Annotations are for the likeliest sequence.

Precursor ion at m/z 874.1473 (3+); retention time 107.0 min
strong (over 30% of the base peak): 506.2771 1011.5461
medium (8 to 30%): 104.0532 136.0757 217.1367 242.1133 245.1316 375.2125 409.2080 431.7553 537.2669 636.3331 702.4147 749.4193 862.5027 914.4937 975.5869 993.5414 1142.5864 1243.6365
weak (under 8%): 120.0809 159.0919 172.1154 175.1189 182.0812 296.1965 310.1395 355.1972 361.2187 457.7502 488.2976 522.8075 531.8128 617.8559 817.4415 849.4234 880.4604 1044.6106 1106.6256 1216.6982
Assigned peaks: 175.1189: y_1 | 361.2187: y_3 | 702.4147: y_6 | 817.4415: y_7 | 914.4937: y_8 | 457.7502: y_8++ | 1011.5461: y_9 | 506.2771: y_9++ | 1142.5864: y_10 | 1243.6365: y_11 | 245.1316: b_2 | 880.4604: b_8 | 993.5414: b_9 | 1106.6256: b_10 | 217.1367: a_2 | 310.1395: internal PPD | 409.2080: internal PPDV | 537.2669: internal PPDVQ | 636.3331: internal PPDVQV | 104.0532: imm. M
Top candidate: MLPPDVQVILLSATMPPDVLEVSR (0.90)
Modified residues: none
Theoretical neutral mass: 2619.4016 Da
Precursor error: +7.1 ppm
Matched intensity: 63%
Bonds covered: 12 of 23

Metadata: Organism of origin: Drosophila melanogaster. enzyme=trypsin. Acquired on Q Exactive with HCD.